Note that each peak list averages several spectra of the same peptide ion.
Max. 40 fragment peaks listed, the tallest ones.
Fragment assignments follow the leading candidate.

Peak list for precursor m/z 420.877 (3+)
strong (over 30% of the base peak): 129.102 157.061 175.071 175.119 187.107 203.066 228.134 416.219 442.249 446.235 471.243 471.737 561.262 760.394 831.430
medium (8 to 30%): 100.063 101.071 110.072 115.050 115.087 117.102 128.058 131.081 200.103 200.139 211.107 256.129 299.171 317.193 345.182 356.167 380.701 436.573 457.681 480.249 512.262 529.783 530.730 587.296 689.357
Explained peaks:
mz,ion
175.119,y1 +R
317.193,y3 +AA
446.235,y4 +D[+14.0157]
561.262,y5 +D
689.357,y6 +K
345.182,y6²⁺
760.394,y7 +A
380.701,y7²⁺
831.430,y8 +A
416.219,y8²⁺
480.249,y9²⁺ +Q
529.783,y10²⁺ +V
587.296,y11²⁺ +D
203.066,b2 +SD
471.243,y9-H2O²⁺
471.737,y9-NH3²⁺
175.071,a2
200.103,int(QA)
200.139,int(AK)
228.134,int(VQ)
299.171,int(VQA)
101.071,immonium Q
Interpretation: SDVQAAKDD[+14.0157]AAR
Est. probability: 95%
Formula: C50H85N17O21
Theoretical neutral mass: 1259.6106 Da
Matched intensity: 62%
Protein match: Major outer membrane lipoprotein Lpp (lpp, P69776)
Location: 53-64
Residues the ladder does not order: none

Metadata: The biological source of the sample is Escherichia coli. MS/MS fragmentation: HCD.